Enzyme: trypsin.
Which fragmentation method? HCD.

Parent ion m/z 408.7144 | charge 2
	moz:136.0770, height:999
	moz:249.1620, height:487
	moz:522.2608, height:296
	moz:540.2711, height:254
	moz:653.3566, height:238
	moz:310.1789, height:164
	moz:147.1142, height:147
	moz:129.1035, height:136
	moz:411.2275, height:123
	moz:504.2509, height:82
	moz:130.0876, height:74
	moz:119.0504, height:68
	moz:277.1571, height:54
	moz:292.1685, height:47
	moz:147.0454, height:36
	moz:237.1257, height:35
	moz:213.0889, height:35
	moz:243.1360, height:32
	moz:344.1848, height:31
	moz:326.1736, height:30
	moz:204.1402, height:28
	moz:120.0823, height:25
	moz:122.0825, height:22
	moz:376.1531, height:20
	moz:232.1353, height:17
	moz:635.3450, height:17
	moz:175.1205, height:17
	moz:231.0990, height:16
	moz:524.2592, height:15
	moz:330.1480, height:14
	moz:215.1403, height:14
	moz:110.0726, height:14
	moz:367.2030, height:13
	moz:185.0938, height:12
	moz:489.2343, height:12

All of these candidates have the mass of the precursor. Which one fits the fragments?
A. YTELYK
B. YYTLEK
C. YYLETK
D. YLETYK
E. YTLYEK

(D)

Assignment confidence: confident, 99%
Interpreted peaks:
mz,ion
129.1035,y1-H2O
130.0876,y1-NH3
136.0770,Imm-Y
147.1142,y1
213.0889,internal ET-H2O
215.1403,internal LE-CO
231.0990,internal ET
243.1360,internal LE
249.1620,a2
277.1571,b2
292.1685,y2-H2O
310.1789,y2
326.1736,internal LET-H2O
344.1848,internal LET
411.2275,y3
489.2343,b4-H2O
522.2608,y4-H2O
540.2711,y4
635.3450,y5-H2O
653.3566,y5